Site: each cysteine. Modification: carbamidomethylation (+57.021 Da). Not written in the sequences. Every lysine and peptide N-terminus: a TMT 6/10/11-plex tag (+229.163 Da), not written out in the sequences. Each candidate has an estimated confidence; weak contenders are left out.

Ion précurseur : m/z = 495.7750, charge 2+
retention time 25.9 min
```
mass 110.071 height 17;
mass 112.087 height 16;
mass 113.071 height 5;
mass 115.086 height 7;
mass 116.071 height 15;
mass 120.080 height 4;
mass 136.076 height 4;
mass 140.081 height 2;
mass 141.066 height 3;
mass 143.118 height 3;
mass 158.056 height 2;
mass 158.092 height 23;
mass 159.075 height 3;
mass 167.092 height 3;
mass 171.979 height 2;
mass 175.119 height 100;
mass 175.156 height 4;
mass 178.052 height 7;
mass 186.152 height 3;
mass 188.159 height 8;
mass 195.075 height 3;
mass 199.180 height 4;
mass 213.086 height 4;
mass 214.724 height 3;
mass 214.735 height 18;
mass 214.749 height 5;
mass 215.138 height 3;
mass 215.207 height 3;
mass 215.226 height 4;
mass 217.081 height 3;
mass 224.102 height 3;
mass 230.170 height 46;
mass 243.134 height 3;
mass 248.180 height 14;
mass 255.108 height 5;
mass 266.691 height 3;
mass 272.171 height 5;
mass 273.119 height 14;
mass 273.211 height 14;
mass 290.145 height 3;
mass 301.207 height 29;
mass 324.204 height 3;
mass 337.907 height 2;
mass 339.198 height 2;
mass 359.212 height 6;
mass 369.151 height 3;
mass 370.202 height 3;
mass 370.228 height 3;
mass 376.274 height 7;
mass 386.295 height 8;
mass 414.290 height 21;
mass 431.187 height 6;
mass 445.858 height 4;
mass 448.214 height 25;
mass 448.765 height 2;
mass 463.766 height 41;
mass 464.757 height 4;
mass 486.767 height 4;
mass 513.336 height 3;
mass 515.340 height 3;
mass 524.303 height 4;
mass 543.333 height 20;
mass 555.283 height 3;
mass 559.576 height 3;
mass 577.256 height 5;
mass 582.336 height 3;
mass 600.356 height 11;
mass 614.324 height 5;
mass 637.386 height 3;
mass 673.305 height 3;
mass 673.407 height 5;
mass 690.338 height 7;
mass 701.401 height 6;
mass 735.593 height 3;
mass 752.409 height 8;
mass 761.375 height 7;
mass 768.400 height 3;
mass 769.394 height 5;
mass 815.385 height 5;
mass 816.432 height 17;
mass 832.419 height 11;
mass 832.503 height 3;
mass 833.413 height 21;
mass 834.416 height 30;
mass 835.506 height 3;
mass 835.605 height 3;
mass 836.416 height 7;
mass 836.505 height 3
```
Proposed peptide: AIEGTDR
Confidence in the match: 98%
Modifications: only the fixed ones
Elemental formula: C38[13C]4H72N11[15N]O15
Bond coverage: 6 of 6
Precursor neutral mass: 989.535 Da
Residues whose order the peaks leave open: none
Peaks accounted for: y1 175.119, tag ion 230.170, b1 301.207, y4 448.214, y1-NH3 158.092, b2 414.290, b3 543.333, b6 816.432, immonium R-NH3 112.087, a1 273.211, y2-NH3 273.119, b4 600.356, a2 386.295, y6 690.338, y4-NH3 431.187, b5 701.401, a5 673.407, y5 577.256, precursor-H2O^2 486.767, IE-CO internal 215.138, IE internal 243.134, a3 515.340, GT-H2O internal 141.066, GT internal 159.075, TD internal 217.081, y2 290.145

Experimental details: Cleavage enzyme: trypsin.